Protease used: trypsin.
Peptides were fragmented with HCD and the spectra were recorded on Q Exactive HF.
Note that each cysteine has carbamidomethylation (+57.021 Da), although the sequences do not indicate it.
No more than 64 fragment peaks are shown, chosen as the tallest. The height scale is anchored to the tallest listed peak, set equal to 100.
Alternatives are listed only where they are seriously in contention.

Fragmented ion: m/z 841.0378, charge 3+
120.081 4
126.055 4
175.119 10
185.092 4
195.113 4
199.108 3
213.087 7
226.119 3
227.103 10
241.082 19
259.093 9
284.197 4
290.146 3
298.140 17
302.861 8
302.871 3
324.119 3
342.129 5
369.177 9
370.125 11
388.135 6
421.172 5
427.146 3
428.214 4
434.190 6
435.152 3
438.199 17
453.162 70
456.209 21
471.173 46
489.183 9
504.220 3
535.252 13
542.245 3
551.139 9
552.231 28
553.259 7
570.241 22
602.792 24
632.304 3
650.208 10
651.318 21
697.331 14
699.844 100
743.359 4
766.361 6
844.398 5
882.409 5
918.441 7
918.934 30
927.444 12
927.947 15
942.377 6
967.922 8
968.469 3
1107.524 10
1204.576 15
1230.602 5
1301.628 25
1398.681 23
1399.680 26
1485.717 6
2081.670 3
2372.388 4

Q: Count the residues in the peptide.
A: It has 22 residues.

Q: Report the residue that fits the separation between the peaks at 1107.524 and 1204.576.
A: The gap amounts to 97.052; the matching residue is proline (P) at residue mass 97.053.

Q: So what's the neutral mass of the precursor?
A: Result 2520.092 Da; calc: (m/z − 1.00728) × 3.

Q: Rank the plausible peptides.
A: (ac)-SEET(ph)VPEAASPPPPQGQPYFDR 90% or (ac)-S(ph)EETVPEAASPPPPQGQPYFDR 5%
The doubt is over which residue is modified.

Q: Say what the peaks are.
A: 120.081 = imm(F), 175.119 = y1, 185.092 = int(SP), 195.113 = int(PP), 199.108 = int(PE-CO), 226.119 = int(PQ), 227.103 = int(PE), 241.082 = b2-H2O, 259.093 = b2, 290.146 = y2, 298.140 = int(PEA), 369.177 = int(PEAA), 370.125 = b3-H2O, 388.135 = b3, 456.209 = int(PEAAS), 471.173 = b4-H3PO4, 551.139 = b4-H2O, 553.259 = int(PEAASP), 570.241 = b5-H3PO4, 602.792 = y10++, 650.208 = b5-H2O, 651.318 = y11++, 697.331 = y5, 699.844 = y12++, 743.359 = y13++, 882.409 = y7, 918.441 = y17-H2O++, 918.934 = y17-NH3++, 927.444 = y17++, 927.947 = y17++ isotope, 968.469 = y18-NH3++, 1107.524 = y9, 1204.576 = y10, 1301.628 = y11, 1398.681 = y12, 1399.680 = y12 isotope, 1485.717 = y13

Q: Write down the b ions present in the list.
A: b2 and b3.